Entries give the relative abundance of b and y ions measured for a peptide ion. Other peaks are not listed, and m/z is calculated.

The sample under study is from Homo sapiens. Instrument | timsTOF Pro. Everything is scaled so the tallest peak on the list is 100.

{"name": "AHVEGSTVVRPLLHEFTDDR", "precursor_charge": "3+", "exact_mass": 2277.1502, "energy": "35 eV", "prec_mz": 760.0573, "mz": [209.103,290.146,308.172,437.214,494.236,621.809,653.289,699.860,749.394,781.384,782.332,798.928,849.452,880.452,921.479,986.000,995.013,1035.534,1036.553,1052.526,1242.611], "rel_int": [10,57,36,44,43,46,43,50,46,42,79,36,52,13,42,46,42,100,4,71,12], "ion": ["b(2)","y(2)","b(3)","b(4)","b(5)","y(10)^2","y(5)","y(11)^2","y(12)^2","b(8)","y(6)","y(13)^2","y(14)^2","b(9)","y(16)^2","y(17)^2","b(18)^2","y(18)^2","b(10)","b(19)^2","y(10)"]}

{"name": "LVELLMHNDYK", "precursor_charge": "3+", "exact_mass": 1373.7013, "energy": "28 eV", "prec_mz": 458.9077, "mz": [310.176,338.656,404.176,455.286,539.246,631.316,676.305,807.345,920.429,1033.514], "rel_int": [67,100,84,53,74,18,50,53,59,52], "ion": ["y(2)","y(5)^2","y(6)^2","b(4)","y(4)","y(10)^2","y(5)","y(6)","y(7)","y(8)"]}

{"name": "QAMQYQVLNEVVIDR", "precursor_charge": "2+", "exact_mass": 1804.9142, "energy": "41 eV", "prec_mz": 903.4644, "mz": [331.143,459.202,502.298,601.367,622.265,844.452,849.392,957.536,962.476,1056.605,1184.663,1347.727,1516.783], "rel_int": [43,60,100,82,49,58,33,53,50,34,39,33,57], "ion": ["b(3)","b(4)","y(4)","y(5)","b(5)","y(7)","b(7)","y(8)","b(8)","y(9)","y(10)","y(11)","b(13)"]}

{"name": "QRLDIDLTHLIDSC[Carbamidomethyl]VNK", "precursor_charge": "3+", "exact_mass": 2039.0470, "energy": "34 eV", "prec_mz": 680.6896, "mz": [261.156,360.224,513.278,543.274,546.793,603.336,607.287,626.362,717.391,722.314,741.389,764.395,835.398,854.473,948.482,955.521,1085.541,1092.580], "rel_int": [64,41,31,62,28,50,66,52,100,40,50,52,52,36,30,71,20,51], "ion": ["y(2)","y(3)","b(4)","y(9)^2","b(9)^2","b(10)^2","y(5)","b(5)","b(12)^2","y(6)","b(6)","y(13)^2","y(7)","b(7)","y(8)","b(8)","y(9)","b(9)"]}

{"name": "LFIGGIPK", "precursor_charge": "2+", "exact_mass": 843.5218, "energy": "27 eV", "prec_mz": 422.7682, "mz": [244.166,414.271,471.293,584.377,731.445], "rel_int": [79,67,70,100,56], "ion": ["y(2)","y(4)","y(5)","y(6)","y(7)"]}

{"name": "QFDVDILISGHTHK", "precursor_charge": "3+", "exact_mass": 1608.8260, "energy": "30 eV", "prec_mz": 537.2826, "mz": [276.134,284.172,385.219,390.212,391.161,490.230,560.809,579.300,605.257,610.343,666.332,667.857,718.341,779.416,831.425,892.500], "rel_int": [45,79,77,91,62,100,83,80,53,59,70,91,42,67,39,50], "ion": ["b(2)","y(2)","y(3)","y(7)^2","b(3)","b(4)","y(10)^2","y(5)","b(5)","y(11)^2","y(6)","y(12)^2","b(6)","y(7)","b(7)","y(8)"]}